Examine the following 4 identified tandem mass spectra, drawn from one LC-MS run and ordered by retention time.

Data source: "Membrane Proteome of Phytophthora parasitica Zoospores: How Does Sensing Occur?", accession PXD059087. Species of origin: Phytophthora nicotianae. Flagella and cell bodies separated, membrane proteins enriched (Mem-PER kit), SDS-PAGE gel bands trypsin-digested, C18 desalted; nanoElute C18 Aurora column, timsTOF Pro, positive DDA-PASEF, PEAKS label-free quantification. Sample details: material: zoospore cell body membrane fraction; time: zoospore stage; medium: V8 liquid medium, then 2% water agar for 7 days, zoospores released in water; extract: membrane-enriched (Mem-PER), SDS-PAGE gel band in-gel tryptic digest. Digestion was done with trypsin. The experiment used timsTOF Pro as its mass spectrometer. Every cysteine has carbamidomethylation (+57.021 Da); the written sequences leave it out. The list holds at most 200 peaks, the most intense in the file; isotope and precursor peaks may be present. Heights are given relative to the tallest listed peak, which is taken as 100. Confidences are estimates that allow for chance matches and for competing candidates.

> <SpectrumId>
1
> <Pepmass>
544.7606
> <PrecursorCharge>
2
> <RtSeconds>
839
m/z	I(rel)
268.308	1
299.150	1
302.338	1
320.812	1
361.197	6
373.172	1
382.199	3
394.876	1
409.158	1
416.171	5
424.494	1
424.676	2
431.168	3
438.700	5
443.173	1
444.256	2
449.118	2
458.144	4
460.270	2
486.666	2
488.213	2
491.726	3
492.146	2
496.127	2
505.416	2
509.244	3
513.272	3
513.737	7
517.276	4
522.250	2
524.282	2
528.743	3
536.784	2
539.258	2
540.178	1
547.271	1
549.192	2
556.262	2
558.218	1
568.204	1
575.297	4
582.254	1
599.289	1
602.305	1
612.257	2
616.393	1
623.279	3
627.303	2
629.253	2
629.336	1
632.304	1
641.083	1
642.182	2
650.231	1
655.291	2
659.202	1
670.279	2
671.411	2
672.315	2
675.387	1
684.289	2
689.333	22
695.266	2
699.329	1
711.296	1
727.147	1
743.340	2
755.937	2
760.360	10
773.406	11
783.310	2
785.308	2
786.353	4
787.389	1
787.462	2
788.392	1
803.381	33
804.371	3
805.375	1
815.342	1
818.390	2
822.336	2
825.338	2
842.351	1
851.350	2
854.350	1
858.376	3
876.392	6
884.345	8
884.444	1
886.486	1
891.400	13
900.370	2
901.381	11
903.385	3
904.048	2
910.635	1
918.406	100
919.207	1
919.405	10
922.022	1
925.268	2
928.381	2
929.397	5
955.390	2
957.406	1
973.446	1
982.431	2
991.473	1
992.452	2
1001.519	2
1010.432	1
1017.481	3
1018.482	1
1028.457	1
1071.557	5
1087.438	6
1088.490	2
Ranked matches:
  AVDNNDVWR (confidence 99%)
Peaks accounted for:
  361.197 y(2)
  460.270 y(3)
  509.244 y(8) 2+
  575.297 y(4)
  629.253 b(6)
  672.315 y(5)-NH3
  689.333 y(5)
  711.296 b(7)-NH3
  786.353 y(6)-NH3
  803.381 y(6)
  901.381 y(7)-NH3
  918.406 y(7)
  919.405 y(7) M+1
  1017.481 y(8)
  1018.482 y(8) M+1

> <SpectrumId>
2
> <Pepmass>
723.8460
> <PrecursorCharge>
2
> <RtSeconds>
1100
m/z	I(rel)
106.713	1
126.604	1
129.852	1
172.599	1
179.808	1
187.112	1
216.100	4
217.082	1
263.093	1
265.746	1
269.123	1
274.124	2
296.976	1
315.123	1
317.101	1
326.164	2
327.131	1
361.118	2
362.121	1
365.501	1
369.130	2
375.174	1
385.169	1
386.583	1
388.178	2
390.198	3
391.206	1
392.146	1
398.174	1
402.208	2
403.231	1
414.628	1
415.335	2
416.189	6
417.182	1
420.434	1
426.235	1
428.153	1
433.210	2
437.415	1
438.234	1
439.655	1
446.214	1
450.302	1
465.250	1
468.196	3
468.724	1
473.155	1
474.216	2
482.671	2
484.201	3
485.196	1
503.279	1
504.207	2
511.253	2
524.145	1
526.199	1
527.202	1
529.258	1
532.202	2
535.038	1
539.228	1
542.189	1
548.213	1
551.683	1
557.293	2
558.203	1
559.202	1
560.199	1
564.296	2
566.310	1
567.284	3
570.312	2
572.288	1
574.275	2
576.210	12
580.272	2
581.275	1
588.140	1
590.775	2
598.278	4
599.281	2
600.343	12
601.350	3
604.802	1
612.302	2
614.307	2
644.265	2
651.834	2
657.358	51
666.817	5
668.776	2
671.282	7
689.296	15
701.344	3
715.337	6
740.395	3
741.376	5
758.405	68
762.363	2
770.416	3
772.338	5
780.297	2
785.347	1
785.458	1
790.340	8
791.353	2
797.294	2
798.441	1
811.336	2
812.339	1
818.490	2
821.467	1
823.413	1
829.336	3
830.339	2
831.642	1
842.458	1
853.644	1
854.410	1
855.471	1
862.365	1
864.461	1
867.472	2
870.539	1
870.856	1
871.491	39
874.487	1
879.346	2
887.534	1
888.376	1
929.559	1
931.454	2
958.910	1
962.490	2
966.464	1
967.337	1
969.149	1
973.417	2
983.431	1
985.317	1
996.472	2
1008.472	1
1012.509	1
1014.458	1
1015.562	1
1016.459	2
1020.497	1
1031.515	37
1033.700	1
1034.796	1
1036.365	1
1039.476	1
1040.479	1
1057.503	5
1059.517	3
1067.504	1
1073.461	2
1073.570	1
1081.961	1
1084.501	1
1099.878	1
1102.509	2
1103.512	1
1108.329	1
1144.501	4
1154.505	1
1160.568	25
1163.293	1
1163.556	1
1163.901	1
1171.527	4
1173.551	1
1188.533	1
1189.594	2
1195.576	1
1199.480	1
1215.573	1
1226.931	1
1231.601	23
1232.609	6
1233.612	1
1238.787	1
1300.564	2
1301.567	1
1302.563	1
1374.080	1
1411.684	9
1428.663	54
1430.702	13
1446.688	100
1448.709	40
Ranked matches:
  NTAECITGPLNEK (confidence 99%)
Peaks accounted for:
  216.100 b(2)
  269.123 b(3)-H2O
  274.124 CI internal
  361.118 AEC internal
  362.121 AEC internal M+1
  390.198 y(3)
  398.174 b(4)-H2O
  503.279 y(4)
  548.213 a(5)
  558.203 b(5)-H2O
  576.210 b(5)
  600.343 y(5)
  601.350 y(5) M+1
  657.358 y(6)
  666.817 y(12) 2+
  671.282 b(6)-H2O
  689.296 b(6)
  715.337 precursor-NH3 2+
  740.395 y(7)-H2O
  741.376 y(7)-NH3
  758.405 y(7)
  772.338 b(7)-H2O
  790.340 b(7)
  829.336 b(8)-H2O
  830.339 b(8)-H2O M+1
  871.491 y(8)
  1031.515 y(9)
  1039.476 b(10)-H2O
  1040.479 b(10)-H2O M+1
  1057.503 b(10)
  1154.505 b(11)-NH3
  1160.568 y(10)
  1171.527 b(11)
  1231.601 y(11)
  1232.609 y(11) M+1
  1233.612 y(11) M+2
  1300.564 b(12)
  1301.567 b(12) M+1
  1302.563 b(12) M+2
  1446.688 precursor

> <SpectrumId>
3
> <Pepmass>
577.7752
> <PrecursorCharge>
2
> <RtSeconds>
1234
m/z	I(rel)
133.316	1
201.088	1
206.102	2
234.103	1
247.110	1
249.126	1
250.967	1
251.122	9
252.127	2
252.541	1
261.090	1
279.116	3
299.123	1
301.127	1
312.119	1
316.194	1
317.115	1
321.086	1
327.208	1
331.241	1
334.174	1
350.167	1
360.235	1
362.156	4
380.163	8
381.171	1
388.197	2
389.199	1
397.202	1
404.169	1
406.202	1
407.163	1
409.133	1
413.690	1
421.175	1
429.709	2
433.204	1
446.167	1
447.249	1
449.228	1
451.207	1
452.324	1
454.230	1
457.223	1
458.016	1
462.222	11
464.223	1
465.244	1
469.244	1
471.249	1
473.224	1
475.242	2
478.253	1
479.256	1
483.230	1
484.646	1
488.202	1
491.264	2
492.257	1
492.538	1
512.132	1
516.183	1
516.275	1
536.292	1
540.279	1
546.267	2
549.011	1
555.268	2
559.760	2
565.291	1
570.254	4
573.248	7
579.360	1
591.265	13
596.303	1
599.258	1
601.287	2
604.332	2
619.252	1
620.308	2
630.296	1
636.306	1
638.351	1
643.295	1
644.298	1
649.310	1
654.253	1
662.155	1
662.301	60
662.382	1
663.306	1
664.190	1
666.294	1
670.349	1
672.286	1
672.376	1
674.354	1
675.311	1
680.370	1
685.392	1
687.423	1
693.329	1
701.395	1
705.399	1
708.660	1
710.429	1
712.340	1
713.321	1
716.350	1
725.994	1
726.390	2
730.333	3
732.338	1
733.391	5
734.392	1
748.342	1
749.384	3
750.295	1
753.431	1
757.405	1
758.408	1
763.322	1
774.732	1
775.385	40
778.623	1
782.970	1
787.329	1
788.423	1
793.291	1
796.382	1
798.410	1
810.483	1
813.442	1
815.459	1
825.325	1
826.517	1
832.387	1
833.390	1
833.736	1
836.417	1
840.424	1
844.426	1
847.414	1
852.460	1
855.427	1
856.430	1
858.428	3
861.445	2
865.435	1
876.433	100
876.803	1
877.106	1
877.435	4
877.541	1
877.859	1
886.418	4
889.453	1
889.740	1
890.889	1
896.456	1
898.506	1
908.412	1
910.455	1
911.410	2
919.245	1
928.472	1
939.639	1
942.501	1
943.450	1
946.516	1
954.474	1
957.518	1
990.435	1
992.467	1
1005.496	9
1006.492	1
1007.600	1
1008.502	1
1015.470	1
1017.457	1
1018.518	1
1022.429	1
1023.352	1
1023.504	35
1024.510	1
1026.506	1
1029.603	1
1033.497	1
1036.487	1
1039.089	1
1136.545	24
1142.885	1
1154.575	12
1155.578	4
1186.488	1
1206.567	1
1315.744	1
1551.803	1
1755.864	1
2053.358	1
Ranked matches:
  MFTIAEGEEK (confidence 99%)
Peaks accounted for:
  201.088 AE internal
  249.126 FT internal
  251.122 a(2)
  252.127 a(2) M+1
  279.116 b(2)
  362.156 b(3)-H2O
  380.163 b(3)
  388.197 y(7) 2+
  429.709 y(8)-H2O 2+
  462.222 y(4)
  475.242 b(4)-H2O
  573.248 y(5)-H2O
  591.265 y(5)
  662.301 y(6)
  663.306 y(6) M+1
  675.311 b(6)-H2O
  693.329 b(6)
  732.338 b(7)-H2O
  775.385 y(7)
  858.428 y(8)-H2O
  876.433 y(8)
  877.435 y(8) M+1
  990.435 b(9)-H2O
  1005.496 y(9)-H2O
  1006.492 y(9)-H2O M+1
  1023.504 y(9)
Looks chimeric with: EYQELMNVK (2+), giving b(3) 421.175, y(4) 491.264, y(6) 733.391, y(8) 1024.510

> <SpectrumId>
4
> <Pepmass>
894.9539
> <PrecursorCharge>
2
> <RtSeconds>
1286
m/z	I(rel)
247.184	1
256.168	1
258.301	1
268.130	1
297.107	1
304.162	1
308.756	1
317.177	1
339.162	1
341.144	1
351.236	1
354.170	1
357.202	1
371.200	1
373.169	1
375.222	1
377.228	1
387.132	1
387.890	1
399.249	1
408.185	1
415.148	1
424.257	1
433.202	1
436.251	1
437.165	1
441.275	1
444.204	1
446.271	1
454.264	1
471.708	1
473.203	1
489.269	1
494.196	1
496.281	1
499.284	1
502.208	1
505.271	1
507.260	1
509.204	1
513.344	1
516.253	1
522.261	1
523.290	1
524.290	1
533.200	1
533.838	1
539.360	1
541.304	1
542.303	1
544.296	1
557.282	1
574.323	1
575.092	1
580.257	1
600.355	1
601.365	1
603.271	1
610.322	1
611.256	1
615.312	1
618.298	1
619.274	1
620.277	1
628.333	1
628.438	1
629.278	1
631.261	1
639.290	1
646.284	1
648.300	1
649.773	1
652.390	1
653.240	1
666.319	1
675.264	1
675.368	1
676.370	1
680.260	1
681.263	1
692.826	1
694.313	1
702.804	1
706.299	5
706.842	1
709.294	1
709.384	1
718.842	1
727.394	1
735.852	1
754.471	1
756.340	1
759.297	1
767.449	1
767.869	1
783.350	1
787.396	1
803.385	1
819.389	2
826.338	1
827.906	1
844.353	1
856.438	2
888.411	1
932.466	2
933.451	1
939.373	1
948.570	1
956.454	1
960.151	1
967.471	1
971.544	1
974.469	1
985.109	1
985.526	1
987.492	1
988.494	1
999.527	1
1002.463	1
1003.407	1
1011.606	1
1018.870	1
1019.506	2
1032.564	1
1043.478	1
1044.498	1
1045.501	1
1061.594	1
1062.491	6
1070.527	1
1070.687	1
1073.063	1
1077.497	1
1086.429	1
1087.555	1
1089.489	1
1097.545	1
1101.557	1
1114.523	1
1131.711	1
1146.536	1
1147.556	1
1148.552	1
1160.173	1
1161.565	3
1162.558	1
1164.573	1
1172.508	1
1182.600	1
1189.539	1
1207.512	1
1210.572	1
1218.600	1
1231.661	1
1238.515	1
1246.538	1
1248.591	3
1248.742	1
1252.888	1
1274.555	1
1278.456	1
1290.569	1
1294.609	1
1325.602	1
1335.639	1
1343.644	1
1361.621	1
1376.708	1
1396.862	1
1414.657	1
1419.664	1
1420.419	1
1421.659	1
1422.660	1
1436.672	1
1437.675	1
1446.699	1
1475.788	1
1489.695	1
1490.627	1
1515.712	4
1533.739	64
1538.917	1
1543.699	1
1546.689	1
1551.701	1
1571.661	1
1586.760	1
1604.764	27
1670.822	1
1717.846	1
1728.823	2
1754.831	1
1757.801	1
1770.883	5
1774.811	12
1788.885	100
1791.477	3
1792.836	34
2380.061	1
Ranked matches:
  ALAPTSSVEEETQAEVK (confidence 99%)
Peaks accounted for:
  256.168 b(3)
  373.169 PTSS internal
  375.222 y(3)
  436.251 b(5)-H2O
  454.264 b(5)
  523.290 b(6)-H2O
  524.290 b(6)-H2O M+1
  541.304 b(6)
  542.303 b(6) M+1
  574.323 y(5)
  610.322 b(7)-H2O
  628.333 b(7)
  675.368 y(6)
  676.370 y(6) M+1
  709.384 b(8)-H2O
  718.842 y(13) 2+
  727.394 b(8)
  856.438 b(9)
  933.451 y(8)
  967.471 b(10)-H2O
  1044.498 y(9)-H2O
  1045.501 y(9)-H2O M+1
  1062.491 y(9)
  1114.523 b(11)
  1161.565 y(10)
  1248.591 y(11)
  1325.602 b(13)-H2O
  1335.639 y(12)
  1343.644 b(13)
  1414.657 b(14)
  1419.664 y(13)-NH3
  1436.672 y(13)
  1437.675 y(13) M+1
  1515.712 y(14)-H2O
  1533.739 y(14)
  1543.699 b(15)
  1586.760 y(15)-H2O
  1604.764 y(15)
  1717.846 y(16)
  1788.885 precursor